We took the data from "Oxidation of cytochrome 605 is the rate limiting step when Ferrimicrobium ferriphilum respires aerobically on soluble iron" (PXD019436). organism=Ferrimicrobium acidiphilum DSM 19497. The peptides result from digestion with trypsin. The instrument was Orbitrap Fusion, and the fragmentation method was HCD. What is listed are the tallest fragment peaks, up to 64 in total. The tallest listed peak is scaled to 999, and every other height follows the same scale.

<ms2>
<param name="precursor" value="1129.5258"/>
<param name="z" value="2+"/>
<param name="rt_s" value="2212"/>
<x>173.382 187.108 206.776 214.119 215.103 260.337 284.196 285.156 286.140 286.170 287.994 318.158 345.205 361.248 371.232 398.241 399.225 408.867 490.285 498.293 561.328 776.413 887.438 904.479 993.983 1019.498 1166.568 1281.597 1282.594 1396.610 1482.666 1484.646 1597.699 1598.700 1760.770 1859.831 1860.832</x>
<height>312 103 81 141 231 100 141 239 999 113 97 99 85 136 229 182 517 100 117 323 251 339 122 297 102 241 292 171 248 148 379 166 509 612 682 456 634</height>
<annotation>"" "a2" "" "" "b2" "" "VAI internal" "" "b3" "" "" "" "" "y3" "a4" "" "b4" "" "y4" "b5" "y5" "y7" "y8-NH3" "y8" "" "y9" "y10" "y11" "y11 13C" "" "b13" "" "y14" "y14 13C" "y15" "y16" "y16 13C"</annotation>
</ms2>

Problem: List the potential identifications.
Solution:
#1 N[Deamidated]VAIVYDSNDFDQSQAETLK, good